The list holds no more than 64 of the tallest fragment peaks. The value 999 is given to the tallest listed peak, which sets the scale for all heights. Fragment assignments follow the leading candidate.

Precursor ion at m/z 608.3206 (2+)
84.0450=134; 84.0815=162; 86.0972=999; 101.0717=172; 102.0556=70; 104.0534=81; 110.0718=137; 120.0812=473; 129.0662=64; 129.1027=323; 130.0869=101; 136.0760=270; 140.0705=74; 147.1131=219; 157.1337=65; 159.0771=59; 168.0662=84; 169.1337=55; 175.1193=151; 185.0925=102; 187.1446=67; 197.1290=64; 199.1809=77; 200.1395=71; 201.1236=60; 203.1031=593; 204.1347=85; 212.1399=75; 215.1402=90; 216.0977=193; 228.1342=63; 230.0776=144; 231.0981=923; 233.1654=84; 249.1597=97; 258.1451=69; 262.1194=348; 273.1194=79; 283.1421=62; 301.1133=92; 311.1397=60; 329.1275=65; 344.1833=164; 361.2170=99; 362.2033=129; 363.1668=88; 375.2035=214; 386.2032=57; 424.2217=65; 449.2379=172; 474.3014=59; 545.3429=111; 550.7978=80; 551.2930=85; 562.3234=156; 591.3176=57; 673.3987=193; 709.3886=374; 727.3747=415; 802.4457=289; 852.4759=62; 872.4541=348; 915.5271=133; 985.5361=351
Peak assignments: 147.1131 (y(1)), 362.2033 (y(3)), 449.2379 (y(4)), 562.3234 (y(5)), 709.3886 (y(6)), 872.4541 (y(7)), 985.5361 (y(8)), 231.0981 (b(2)), 344.1833 (b(3)), 129.1027 (y(1)-18), 130.0869 (y(1)-17), 258.1451 (y(2)-17), 203.1031 (a(2)), 201.1236 (int(LS)), 216.0977 (int(SQ)), 283.1421 (int(YF-28)), 311.1397 (int(YF)), 424.2217 (int(LYF)), 84.0450 (imm(E-18)), 84.0815 (imm(K-17)), 86.0972 (imm(L/I)), 101.0717 (imm(Q)), 102.0556 (imm(E)), 120.0812 (imm(F)), 136.0760 (imm(Y))
Putative peptide: TELYFLSSQK 99%
Modifications: none; Mass error: +6.9 ppm; Protein match: Ubiquitin carboxyl-terminal hydrolase 32 (Usp32, F8VPZ3); Location: 1086-1095; Organism: Mus musculus; Observed mass: 1214.627 Da; Residues the ladder does not order: T1-E2, S8-Q9

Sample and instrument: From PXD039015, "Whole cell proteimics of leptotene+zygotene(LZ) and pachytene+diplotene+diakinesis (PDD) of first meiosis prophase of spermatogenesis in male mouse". Species sampled: Mus musculus. Protein digestion was performed with trypsin. Peptides were fragmented with HCD and the spectra were recorded on Q Exactive Plus.